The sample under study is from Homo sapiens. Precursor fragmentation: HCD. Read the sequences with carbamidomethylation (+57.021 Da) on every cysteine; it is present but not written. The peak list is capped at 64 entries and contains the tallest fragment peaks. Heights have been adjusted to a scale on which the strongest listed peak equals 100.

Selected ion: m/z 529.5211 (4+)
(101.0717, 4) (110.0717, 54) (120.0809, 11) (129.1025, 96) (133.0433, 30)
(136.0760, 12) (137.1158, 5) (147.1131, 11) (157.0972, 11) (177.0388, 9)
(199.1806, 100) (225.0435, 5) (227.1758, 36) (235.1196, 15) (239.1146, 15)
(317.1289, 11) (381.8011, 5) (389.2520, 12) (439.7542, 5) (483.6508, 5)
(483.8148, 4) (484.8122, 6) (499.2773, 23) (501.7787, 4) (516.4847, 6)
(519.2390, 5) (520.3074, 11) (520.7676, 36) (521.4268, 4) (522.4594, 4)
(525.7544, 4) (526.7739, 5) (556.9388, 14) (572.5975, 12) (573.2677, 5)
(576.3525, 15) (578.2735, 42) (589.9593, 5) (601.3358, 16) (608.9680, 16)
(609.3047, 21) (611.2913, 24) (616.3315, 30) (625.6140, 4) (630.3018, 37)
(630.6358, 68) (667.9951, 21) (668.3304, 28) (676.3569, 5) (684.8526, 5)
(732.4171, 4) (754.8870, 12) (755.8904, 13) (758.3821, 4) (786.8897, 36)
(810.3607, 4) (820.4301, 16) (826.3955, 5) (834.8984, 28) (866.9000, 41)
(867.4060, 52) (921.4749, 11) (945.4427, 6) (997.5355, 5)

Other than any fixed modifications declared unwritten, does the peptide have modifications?
Yes, the following: oxidation on M7.

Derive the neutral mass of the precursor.
2114.055 Da, which is the difference m/z − 1.00728 multiplied by 4.

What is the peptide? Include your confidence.
ILGVCGM(ox)HPHHQETLKKN [0.99]

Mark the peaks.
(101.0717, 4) [Q immonium] (110.0717, 54) [H immonium] (120.0809, 11) [n/a] (129.1025, 96) [internal-GV-28] (133.0433, 30) [C(cam) immonium]
(136.0760, 12) [n/a] (137.1158, 5) [n/a] (147.1131, 11) [n/a] (157.0972, 11) [internal-GV] (177.0388, 9) [n/a]
(199.1806, 100) [a2] (225.0435, 5) [n/a] (227.1758, 36) [b2] (235.1196, 15) [internal-HP] (239.1146, 15) [n/a]
(317.1289, 11) [internal-GVC] (381.8011, 5) [n/a] (389.2520, 12) [y3] (439.7542, 5) [n/a] (483.6508, 5) [n/a]
(483.8148, 4) [n/a] (484.8122, 6) [n/a] (499.2773, 23) [y8^2+] (501.7787, 4) [n/a] (516.4847, 6) [n/a]
(519.2390, 5) [n/a] (520.3074, 11) [n/a] (520.7676, 36) [n/a] (521.4268, 4) [n/a] (522.4594, 4) [n/a]
(525.7544, 4) [n/a] (526.7739, 5) [n/a] (556.9388, 14) [n/a] (572.5975, 12) [n/a] (573.2677, 5) [n/a]
(576.3525, 15) [n/a] (578.2735, 42) [y14^3+] (589.9593, 5) [n/a] (601.3358, 16) [n/a] (608.9680, 16) [n/a]
(609.3047, 21) [n/a] (611.2913, 24) [y15^3+] (616.3315, 30) [y10^2+] (625.6140, 4) [n/a] (630.3018, 37) [y16^3+]
(630.6358, 68) [y16^3+ iso1] (667.9951, 21) [y17^3+] (668.3304, 28) [y17^3+ iso1] (676.3569, 5) [y11-17^2+] (684.8526, 5) [y11^2+]
(732.4171, 4) [y6] (754.8870, 12) [y13-64^2+] (755.8904, 13) [n/a] (758.3821, 4) [y12^2+] (786.8897, 36) [y13^2+]
(810.3607, 4) [n/a] (820.4301, 16) [n/a] (826.3955, 5) [n/a] (834.8984, 28) [n/a] (866.9000, 41) [y14^2+]
(867.4060, 52) [y14^2+ iso1] (921.4749, 11) [n/a] (945.4427, 6) [n/a] (997.5355, 5) [y8]

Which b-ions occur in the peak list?
b2.

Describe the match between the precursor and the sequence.
That is an error of +1.9 ppm, since the calculated m/z is 529.5201.